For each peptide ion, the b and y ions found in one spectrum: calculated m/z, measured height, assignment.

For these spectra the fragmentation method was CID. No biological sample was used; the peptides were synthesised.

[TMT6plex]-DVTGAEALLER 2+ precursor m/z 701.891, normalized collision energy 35
304.16 3 y2
345.20 78 b1
417.25 7 y3
444.27 38 b2
530.33 9 y4
545.31 26 b3
601.37 100 y5
602.33 32 b4
673.37 32 b5
730.41 10 y6
801.45 17 y7
802.41 95 b6
858.47 48 y8
873.45 87 b7
959.52 77 y9
986.54 78 b8
1058.58 78 y10
1099.62 34 b9
1228.66 58 b10

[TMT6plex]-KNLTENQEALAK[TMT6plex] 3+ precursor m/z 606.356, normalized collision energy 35
343.72 2 b4^2
358.27 2 b1
376.28 85 y1
380.74 1 y5^2
408.24 1 b5^2
444.77 3 y6^2
447.31 100 y2
465.27 3 b6^2
472.31 4 b2
529.30 12 b7^2
560.40 36 y3
585.39 40 b3
593.82 52 b8^2
629.34 45 b9^2
631.43 27 y4
673.38 2 y10^2
685.88 79 b10^2
686.44 66 b4
721.40 100 b11^2
730.40 2 y11^2
760.48 11 y5
815.48 6 b5
888.54 1 y6
929.53 1 b6
1002.58 1 y7
1057.58 4 b7

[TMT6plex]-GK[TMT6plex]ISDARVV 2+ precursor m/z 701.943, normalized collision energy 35
373.26 20 y3
444.29 81 y4
480.30 5 b5^2
515.82 1 b6^2
559.32 2 y5
593.87 17 b7^2
643.40 10 b8^2
644.45 5 b2
646.35 1 y6
757.53 2 b3
759.44 1 y7
844.57 1 b4
959.59 100 b5

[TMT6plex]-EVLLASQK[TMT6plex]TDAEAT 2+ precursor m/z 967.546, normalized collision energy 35
359.21 9 b1
458.28 9 b2
506.21 2 y5
546.79 1 y8^2
571.37 14 b3
590.31 2 y9^2
607.26 1 y6
664.42 9 b8^2
682.37 2 y11^2
684.45 17 b4
714.94 9 b9^2
755.49 15 b5
772.46 74 b10^2
788.44 18 y13^2
807.98 16 b11^2
842.52 11 b6
872.50 100 b12^2
908.02 59 b13^2
970.58 1 b7
1092.57 4 y8
1179.61 11 y9
1250.64 14 y10
1327.83 3 b8
1363.73 6 y11
1476.81 5 y12
1543.91 7 b10
1575.88 3 y13

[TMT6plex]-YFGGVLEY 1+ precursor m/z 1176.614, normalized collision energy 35
393.23 9 b1
540.30 13 b2
597.32 9 b3
654.34 26 b4
753.41 57 b5
784.39 2 y7
866.50 51 b6
995.54 100 b7

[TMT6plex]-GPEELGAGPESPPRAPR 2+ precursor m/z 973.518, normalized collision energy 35
272.17 1 y2
287.19 3 b1
343.21 7 y3
384.24 1 b2
499.31 2 y4
513.29 30 b3
532.29 2 y10^2
596.36 4 y5
642.33 48 b4
652.86 11 y13^2
693.42 28 y6
717.38 13 y14^2
755.41 21 b5
780.45 89 y7
781.90 20 y15^2
802.42 14 b14^2
812.44 23 b6
830.43 17 y16^2
837.94 11 b15^2
883.47 28 b7
886.46 29 b16^2
909.49 15 y8
940.49 42 b8
1006.54 6 y9
1037.55 4 b9
1063.56 11 y10
1134.60 7 y11
1166.59 100 b10
1191.62 10 y12
1253.62 34 b11
1304.71 28 y13
1350.67 2 b12
1433.75 15 y14
1562.79 2 y15
1603.83 14 b14
1659.84 2 y16
1674.86 10 b15
1771.92 8 b16

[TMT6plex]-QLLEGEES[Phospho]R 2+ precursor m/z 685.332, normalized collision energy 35
300.60 3 y4^2
329.12 2 y5^2
342.12 10 y2
358.23 19 b1
393.64 3 y6^2
471.31 18 b2
506.72 3 y8^2
584.40 37 b3
600.20 16 y4
657.22 100 y5
713.44 83 b4
770.46 5 b5
786.27 10 y6
899.35 61 y7
1012.43 11 y8
1028.55 25 b7
1195.54 8 b8

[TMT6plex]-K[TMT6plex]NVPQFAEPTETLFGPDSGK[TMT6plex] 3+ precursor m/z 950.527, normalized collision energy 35
351.24 1 b2^2
366.71 1 y5^2
376.28 2 y1
400.77 5 b3^2
433.30 5 y2
468.75 2 y7^2
513.33 10 b5^2
520.33 22 y3
587.43 20 b1
622.38 26 b7^2
635.36 4 y4
686.90 80 b8^2
701.47 5 b2
732.41 49 y5
735.43 7 b9^2
739.39 11 y12^2
785.95 10 b10^2
789.43 95 y6
800.54 24 b3
803.91 2 y13^2
850.47 27 b11^2
901.00 36 b12^2
936.50 44 y7
957.54 23 b13^2
1025.65 14 b5
1031.07 100 b14^2
1049.58 15 y8
1059.59 44 b15^2
1150.63 15 y9
1165.63 13 b17^2
1172.72 6 b6
1209.14 5 b18^2
1237.65 2 b19^2
1243.76 12 b7
1279.67 4 y10
1372.80 48 b8
1380.72 2 y11
1477.77 27 y12
1606.82 3 y13
1677.85 1 y14
1914.07 1 b13

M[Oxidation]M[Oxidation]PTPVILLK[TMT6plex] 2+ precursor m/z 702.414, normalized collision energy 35
295.08 18 b2
376.28 54 y1
456.33 7 y6^2
489.36 32 y2
493.18 14 b4
555.38 29 y8^2
602.44 39 y3
628.90 7 y9^2
689.30 18 b6
715.53 36 y4
802.38 18 b7
814.60 4 y5
911.65 68 y6
915.47 7 b8
1028.55 18 b9
1109.75 100 y8

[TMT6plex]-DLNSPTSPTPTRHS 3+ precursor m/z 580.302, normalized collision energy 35
243.11 5 y2
250.63 3 y4^2
299.16 14 y5^2
345.20 20 b1
349.68 4 y6^2
398.21 36 y7^2
399.21 7 y3
441.73 25 y8^2
458.28 7 b2
492.25 7 y9^2
500.26 7 y4
540.78 25 y10^2
572.32 22 b3
597.31 67 y5
641.31 17 y12^2
659.36 72 b4
697.85 6 y13^2
698.36 19 y6
748.90 25 b12^2
756.41 4 b5
795.41 100 y7
817.43 7 b13^2
857.46 25 b6
882.44 15 y8
944.49 40 b7
983.49 6 y9
1080.54 1 y10
1142.59 3 b9

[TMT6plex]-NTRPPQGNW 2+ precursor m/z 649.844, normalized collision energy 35
319.14 3 y2
344.21 16 b1
398.24 3 b5^2
445.26 11 b2
462.27 16 b6^2
490.78 14 b7^2
547.80 35 b8^2
601.27 49 y5
698.33 100 y6
854.43 14 y7
923.53 5 b6
955.47 22 y8
980.55 3 b7
1094.59 5 b8

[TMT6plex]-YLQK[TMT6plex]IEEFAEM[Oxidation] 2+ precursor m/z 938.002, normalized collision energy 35
366.13 4 y3
393.23 6 b1
506.32 7 b2
513.20 3 y4
552.86 9 b5^2
617.38 26 b6^2
621.32 1 y8^2
634.38 6 b3
642.24 1 y5
681.91 56 b7^2
741.89 10 y10^2
755.44 56 b8^2
771.29 4 y6
790.96 100 b9^2
855.48 97 b10^2
884.37 31 y7
991.63 7 b4
1104.72 10 b5
1233.76 10 b6
1241.63 4 y8
1362.80 11 b7
1369.69 3 y9
1482.77 7 y10
1509.87 7 b8
1580.91 7 b9
1709.95 3 b10